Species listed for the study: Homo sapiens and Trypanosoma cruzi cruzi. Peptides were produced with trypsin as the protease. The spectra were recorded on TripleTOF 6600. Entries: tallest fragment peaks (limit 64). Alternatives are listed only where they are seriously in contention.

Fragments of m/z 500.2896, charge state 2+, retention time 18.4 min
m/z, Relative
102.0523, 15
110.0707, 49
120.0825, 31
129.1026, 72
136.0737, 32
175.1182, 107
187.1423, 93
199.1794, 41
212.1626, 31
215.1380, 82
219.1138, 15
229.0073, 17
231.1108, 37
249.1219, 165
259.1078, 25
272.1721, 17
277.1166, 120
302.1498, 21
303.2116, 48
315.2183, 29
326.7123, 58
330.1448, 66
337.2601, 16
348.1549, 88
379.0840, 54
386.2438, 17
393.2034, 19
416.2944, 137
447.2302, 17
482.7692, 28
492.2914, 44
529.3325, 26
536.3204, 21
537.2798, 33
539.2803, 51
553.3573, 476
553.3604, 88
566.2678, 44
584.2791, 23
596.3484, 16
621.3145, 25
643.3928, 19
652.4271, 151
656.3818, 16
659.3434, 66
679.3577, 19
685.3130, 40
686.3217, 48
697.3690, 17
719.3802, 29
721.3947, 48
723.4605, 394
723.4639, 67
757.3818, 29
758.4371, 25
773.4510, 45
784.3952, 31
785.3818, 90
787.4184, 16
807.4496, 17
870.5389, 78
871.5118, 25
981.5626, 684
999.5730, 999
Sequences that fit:
#1 EFAVHLKR, confident, 99%
Molecular formula: C46H74N14O11 | Calculated monoisotopic mass: 998.5661 Da | Cleavages seen: 7 of 7 | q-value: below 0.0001 | Protein match: Mucin-2 (MUC2, Q02817) | Order not shown by the fragments: none
Assignments: precursor at 999.5730 | y4 at 553.3573 | a2 at 249.1219 | y5 at 652.4271 | y3 at 416.2944 | b2 at 277.1166 | y1 at 175.1182 | b3 at 348.1549 | y7 at 870.5389 | y6 at 723.4639 | b3-H2O at 330.1448 | y5++ at 326.7123 | H immonium at 110.0707 | y2 at 303.2116 | b5-H2O at 566.2678 | F immonium at 120.0825 | b2-H2O at 259.1078 | b5 at 584.2791 | y4-NH3 at 536.3204 | b6-H2O at 679.3577 | b6 at 697.3690 | b4 at 447.2302 | b7-H2O at 807.4496